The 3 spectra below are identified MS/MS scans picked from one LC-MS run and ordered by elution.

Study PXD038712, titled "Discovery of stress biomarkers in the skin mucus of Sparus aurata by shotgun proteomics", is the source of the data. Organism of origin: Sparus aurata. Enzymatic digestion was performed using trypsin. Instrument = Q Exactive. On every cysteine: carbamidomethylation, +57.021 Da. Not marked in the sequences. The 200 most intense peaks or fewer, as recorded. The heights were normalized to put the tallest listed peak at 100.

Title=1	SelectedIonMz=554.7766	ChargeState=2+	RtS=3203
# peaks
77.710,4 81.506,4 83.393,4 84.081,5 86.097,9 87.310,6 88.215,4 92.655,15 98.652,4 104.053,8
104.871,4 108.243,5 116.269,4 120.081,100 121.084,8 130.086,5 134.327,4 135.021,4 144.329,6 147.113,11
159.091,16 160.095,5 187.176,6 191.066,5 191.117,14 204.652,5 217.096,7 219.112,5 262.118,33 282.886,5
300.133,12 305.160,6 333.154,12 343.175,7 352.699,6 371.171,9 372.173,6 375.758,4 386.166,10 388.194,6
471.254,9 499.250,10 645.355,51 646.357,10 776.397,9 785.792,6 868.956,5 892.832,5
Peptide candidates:
#1 GGFAMPSSNIK, probable, 90%
Identified fragments:
  147.113 y_1
  645.355 y_6
  776.397 y_7
  262.118 b_3
  333.154 b_4
  130.086 y_1-NH3
  305.160 a_4
  191.117 int(FA-CO)
  219.112 int(FA)
  386.166 int(PSSN)
  499.250 int(PSSNI)
  84.081 K-NH3 immonium
  86.097 L/I immonium
  104.053 M immonium
  120.081 F immonium
  121.084 F immonium isotope
  646.357 y_6 isotope

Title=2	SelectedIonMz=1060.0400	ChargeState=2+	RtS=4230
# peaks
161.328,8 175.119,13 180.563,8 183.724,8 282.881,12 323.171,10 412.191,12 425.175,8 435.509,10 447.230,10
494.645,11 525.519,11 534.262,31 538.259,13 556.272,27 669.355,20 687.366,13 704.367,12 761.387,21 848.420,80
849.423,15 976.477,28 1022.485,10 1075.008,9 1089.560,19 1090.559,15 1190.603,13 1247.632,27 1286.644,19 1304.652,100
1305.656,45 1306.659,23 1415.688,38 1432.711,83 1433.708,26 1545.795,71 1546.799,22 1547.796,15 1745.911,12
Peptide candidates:
#1 GSQTSLLQGGTLQSGGLSGSQR, secure, 99%
Identified fragments:
  175.119 y_1
  447.230 y_4
  534.262 y_5
  704.367 y_7
  761.387 y_8
  848.420 y_9
  976.477 y_10
  1089.560 y_11
  1190.603 y_12
  1247.632 y_13
  1304.652 y_14
  1432.711 y_15
  1545.795 y_16
  1745.911 y_18
  687.366 b_7
  1286.644 y_14-H2O
  556.272 b_6-H2O
  669.355 b_7-H2O
  849.423 y_9 isotope
  1090.559 y_11 isotope
  1305.656 y_14 isotope
  1306.659 y_14 2nd isotope
  1433.708 y_15 isotope
  1546.799 y_16 isotope
  1547.796 y_16 2nd isotope

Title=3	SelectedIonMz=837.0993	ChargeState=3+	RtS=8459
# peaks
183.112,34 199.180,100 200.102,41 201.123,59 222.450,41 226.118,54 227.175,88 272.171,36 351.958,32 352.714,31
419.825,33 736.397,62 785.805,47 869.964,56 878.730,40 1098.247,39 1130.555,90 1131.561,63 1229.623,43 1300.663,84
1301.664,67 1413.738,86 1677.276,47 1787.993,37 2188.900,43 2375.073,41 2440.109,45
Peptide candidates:
#1 LLEVSDDPQVIAVAAHDIGEYVR, probable, 90%
Identified fragments:
  736.397 y_6
  1130.555 y_10
  1229.623 y_11
  1300.663 y_12
  1413.738 y_13
  227.175 b_2
  199.180 a_2
  226.118 int(PQ)
  1131.561 y_10 isotope
  1301.664 y_12 isotope